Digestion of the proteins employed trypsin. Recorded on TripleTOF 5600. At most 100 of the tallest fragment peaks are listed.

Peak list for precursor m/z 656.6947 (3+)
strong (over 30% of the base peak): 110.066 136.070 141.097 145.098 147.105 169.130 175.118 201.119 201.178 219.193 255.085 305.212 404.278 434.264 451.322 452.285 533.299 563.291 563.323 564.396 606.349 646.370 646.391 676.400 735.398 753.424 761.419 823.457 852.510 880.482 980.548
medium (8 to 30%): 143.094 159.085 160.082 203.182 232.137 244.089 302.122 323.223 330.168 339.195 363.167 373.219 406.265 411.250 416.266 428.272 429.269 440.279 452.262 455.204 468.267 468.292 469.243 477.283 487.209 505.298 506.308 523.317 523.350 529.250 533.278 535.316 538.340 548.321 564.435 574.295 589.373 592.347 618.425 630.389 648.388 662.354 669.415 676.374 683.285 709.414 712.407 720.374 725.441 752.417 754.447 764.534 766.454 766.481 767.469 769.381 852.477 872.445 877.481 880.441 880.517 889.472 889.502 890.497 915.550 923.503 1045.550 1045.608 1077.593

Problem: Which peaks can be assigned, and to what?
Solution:
- y1, 175.118
- y2, 232.137
- y5, 533.278
- y6, 646.370
- y8, 889.472
- y10, 1045.550
- b1, 452.285
- b2, 523.317
- b5, 852.477
- b6, 923.503
- b7, 980.548
- y8-NH3, 872.445
- b2-H2O, 505.298
- b3-H2O, 606.349
- b4-H2O, 735.398
- intact tag, 305.212

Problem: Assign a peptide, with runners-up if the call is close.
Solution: (+304.21)-FATEVAGVQDLGMLGR
Chance of being right: 99%

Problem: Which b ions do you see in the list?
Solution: b1, b2, b5, b6 and b7.